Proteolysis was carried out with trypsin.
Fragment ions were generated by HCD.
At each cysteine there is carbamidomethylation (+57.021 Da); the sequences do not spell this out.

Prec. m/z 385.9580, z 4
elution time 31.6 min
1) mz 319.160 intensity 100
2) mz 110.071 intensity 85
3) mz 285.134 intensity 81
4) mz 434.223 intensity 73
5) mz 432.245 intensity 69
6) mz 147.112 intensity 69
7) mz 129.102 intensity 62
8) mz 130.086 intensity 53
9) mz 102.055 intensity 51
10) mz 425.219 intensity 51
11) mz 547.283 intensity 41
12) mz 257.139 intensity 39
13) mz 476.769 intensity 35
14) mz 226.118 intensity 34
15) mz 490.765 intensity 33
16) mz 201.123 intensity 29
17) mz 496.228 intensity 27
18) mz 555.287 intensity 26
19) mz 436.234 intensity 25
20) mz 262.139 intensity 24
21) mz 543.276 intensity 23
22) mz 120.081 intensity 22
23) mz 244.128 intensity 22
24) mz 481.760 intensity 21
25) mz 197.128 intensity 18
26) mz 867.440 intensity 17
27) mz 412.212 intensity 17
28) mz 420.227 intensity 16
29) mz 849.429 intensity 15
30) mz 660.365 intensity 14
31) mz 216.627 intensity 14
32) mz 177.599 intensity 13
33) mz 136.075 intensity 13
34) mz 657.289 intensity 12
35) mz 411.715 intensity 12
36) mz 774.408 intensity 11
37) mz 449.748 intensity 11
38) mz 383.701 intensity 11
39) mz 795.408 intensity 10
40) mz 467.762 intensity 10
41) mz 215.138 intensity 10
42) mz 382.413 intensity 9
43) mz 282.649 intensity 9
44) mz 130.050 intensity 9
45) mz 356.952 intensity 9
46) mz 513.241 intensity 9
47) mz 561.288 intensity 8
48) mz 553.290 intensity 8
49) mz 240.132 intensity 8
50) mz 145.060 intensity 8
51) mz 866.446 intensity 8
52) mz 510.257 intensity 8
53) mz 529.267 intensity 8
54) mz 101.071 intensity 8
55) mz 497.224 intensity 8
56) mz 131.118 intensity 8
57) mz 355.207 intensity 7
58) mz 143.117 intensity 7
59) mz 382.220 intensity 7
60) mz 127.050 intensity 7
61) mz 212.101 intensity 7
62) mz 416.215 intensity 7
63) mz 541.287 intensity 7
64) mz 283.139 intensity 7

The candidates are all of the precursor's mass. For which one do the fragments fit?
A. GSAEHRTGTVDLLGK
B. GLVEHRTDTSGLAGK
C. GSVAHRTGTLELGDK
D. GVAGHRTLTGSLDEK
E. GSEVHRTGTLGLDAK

Answer: C

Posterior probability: 99%
Assignments: {"102.055": "Imm-E", "110.071": "Imm-H", "127.050": "b2-H2O+", "129.102": "y1-H2O+", "130.086": "y1-NH3+", "145.060": "b2+", "147.112": "y1+", "197.128": "int TL-H2O", "215.138": "int TL", "216.627": "y4++", "226.118": "b3-H2O+", "244.128": "b3+", "262.139": "y2+", "319.160": "y3+", "383.701": "b8++", "425.219": "b9-H2O++", "432.245": "y4+", "434.223": "b9++", "481.760": "b10-H2O++", "490.765": "b10++", "543.276": "y5-H2O+", "555.287": "b11++", "561.288": "y5+", "849.429": "b9-H2O+", "867.440": "b9+"}
Further peaks fit a co-eluting peptide: HFPNIDREK [z=3] - b2+ 285.134, b4+ 496.228, y4+ 547.283, y5+ 660.365, y6+ 774.408